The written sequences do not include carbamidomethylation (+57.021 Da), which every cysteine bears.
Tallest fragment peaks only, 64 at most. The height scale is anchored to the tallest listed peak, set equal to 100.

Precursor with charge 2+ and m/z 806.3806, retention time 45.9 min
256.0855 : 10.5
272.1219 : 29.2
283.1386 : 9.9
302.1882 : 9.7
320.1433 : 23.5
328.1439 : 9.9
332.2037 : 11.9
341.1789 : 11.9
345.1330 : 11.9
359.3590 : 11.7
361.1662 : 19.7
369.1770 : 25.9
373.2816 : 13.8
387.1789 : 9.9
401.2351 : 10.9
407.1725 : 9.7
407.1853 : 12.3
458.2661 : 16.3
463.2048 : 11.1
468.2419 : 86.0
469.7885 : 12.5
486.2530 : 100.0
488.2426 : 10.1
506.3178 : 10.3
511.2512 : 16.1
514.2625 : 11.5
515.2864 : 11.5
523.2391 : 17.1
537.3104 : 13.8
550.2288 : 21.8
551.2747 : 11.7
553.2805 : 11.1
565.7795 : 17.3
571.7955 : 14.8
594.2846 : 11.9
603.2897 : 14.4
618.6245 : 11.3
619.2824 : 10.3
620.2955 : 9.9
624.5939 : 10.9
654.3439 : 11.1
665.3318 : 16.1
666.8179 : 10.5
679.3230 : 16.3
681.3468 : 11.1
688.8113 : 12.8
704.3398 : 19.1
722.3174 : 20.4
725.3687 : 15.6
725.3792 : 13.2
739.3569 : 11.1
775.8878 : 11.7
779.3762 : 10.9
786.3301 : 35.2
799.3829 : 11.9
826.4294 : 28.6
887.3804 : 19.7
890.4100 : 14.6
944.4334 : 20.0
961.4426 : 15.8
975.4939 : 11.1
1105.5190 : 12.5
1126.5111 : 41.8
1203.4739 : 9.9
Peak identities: [(272.1219, "b3"), (320.1433, "y3"), (341.1789, "internal-PAAT"), (407.1725, "y4"), (468.2419, "b5-H2O"), (486.2530, "b5"), (654.3439, "b7"), (725.3792, "b8"), (786.3301, "y7"), (826.4294, "b9"), (887.3804, "y8"), (1126.5111, "y11")]
Sequence: VGDTLPAATFMTSTAE
Estimated confidence: fairly confident
Error: -1.9 ppm; Share of listed intensity explained: 37%; Cleavages seen: 7 of 15; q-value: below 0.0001; Protein: Glutathione-dependent peroxiredoxin (CCNA_03505, A0A0H3CD91); Termini: one end was not made by the enzyme; Residues the ladder does not order: V1-D3, T4-L5, P6-A7, F10-T12, T14-E16

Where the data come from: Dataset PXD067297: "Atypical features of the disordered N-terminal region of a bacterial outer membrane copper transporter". The sample was sourced from Caulobacter vibrioides NA1000. Sample conditions: strain: NA1000; medium: PYE. The enzyme used for digestion was trypsin. Recorded on timsTOF Pro.